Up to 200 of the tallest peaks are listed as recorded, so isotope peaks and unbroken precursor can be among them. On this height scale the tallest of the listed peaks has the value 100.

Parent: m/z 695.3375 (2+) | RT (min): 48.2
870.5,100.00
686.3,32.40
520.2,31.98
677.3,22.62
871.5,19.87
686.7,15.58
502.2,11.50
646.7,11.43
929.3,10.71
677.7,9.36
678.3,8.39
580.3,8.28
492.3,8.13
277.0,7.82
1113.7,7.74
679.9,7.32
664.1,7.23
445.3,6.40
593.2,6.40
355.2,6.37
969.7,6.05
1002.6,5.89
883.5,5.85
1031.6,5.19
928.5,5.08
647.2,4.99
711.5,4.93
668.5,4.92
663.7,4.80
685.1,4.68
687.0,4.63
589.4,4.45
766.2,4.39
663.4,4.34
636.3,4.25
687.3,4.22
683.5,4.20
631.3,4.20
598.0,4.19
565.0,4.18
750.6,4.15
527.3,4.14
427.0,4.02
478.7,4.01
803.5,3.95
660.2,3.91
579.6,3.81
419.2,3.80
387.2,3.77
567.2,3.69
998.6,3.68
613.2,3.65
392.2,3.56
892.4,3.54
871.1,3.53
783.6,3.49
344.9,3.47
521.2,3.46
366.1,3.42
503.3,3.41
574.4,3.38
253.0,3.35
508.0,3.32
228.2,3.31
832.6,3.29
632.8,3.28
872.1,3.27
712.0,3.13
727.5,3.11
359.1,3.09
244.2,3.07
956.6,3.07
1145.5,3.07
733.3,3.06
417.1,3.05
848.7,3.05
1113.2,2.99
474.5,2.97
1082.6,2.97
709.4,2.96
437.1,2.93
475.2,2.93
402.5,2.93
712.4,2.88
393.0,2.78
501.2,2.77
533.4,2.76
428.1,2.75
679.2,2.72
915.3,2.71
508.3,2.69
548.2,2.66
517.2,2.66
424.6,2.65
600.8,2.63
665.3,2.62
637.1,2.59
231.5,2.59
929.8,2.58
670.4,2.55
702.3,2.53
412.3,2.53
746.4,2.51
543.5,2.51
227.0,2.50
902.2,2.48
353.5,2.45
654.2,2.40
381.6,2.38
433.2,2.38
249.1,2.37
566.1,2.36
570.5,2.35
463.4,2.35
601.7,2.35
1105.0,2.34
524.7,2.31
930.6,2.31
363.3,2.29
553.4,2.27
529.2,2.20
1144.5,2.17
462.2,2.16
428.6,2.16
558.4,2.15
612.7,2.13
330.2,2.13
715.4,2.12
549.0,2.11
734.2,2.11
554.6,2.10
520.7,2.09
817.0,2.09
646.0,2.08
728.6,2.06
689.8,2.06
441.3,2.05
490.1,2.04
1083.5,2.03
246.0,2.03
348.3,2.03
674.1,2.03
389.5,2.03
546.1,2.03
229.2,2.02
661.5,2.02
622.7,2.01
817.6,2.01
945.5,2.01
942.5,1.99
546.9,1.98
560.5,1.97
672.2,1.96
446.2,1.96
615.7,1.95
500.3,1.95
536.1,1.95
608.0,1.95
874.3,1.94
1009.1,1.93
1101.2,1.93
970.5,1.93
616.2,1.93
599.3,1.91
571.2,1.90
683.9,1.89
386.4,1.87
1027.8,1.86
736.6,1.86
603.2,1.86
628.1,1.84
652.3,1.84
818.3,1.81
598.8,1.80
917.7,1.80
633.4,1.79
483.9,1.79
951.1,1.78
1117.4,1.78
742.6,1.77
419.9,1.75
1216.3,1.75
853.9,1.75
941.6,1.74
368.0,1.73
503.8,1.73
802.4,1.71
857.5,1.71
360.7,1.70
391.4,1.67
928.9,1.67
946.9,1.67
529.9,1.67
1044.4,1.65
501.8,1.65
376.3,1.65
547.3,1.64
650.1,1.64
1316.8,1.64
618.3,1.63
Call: FEDGAPAQSQLAR
Confidence in the match: 0.95
Modifications: none | Mass error: -5.7 ppm | Intensity explained: 25% | Bonds covered: 5 of 12 | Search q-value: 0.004 | Protein match: Uncharacterized protein (AB1Y20_003975, A0AB34J8F4) | Observed mass: 1388.660 Da
Peak identities: 574.4 is y5, 870.5 is y8, 998.6 is y10, 277.0 is b2, 392.2 is b3, 520.2 is b5, 1144.5 is b11, 502.2 is b5-H2O, 492.3 is a5, 686.3 is prec-H2O^2+, 503.3 is b5-H2O isotope

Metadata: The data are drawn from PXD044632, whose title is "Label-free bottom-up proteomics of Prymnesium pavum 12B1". Sample: Prymnesium parvum. Sample details: strain: 12B1; material: lyophilized cell pellet; extract: tryptic peptides (urea/SDS lysate). The protease used was trypsin. Setup: Orbitrap Fusion, CID. Fragments were measured at unit resolution, so match them within 0.5 m/z.